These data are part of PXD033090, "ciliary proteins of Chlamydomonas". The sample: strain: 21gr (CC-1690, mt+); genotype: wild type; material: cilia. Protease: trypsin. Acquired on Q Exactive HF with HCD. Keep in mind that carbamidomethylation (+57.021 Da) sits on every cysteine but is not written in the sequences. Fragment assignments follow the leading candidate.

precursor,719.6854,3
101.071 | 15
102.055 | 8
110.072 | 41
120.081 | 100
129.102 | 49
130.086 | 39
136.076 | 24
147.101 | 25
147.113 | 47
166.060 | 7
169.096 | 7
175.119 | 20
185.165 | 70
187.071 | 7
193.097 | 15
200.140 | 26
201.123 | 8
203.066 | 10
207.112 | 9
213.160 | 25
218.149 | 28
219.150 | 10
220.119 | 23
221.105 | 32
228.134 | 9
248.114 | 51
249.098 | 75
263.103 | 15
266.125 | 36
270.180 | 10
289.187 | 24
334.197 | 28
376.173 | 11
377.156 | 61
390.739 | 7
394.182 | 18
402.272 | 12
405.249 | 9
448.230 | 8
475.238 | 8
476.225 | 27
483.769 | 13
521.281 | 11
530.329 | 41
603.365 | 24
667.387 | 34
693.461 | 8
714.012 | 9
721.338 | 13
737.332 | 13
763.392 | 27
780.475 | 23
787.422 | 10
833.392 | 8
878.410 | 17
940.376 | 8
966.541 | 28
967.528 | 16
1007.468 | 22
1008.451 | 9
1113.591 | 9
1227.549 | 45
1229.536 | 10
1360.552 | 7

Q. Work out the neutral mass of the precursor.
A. Using (m/z − 1.00728) × 3, the mass is 2156.034 Da.

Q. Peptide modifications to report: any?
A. No, nothing to report.

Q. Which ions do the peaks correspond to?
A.
mz,ion
101.07,a1
102.06,immonium E
110.07,immonium H
120.08,immonium F
129.10,y1-H2O
130.09,y1-NH3
147.11,y1
187.07,internal GE
200.14,y2-H2O
201.12,y2-NH3
203.07,internal DS
218.15,y2
228.13,internal QV
248.11,b2-H2O
249.10,b2-NH3
263.10,internal FD
266.13,b2
289.19,y3
334.20,y7++
376.17,b3-H2O
377.16,b3-NH3
390.74,y8++
394.18,b3
402.27,y4
475.24,b4-H2O
476.23,b4-NH3
483.77,y10++
530.33,y6
667.39,y7
714.01,precursor-NH3+++
737.33,b6-H2O
780.48,y8
940.38,b8-NH3
966.54,y10
1360.55,b12-NH3

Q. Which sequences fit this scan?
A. QHQVFDSDSFGELHGALAAK, 99%

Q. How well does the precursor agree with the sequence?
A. The deviation from the calculated m/z of 719.6835 is +2.6 ppm.

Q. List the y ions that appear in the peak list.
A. y1, y2, y3, y4, y6, y7, y8 and y10.

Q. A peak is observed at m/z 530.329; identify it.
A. m/z 530.329 is assigned as y6, that is, the last 6 residues (GALAAK), charge 1+.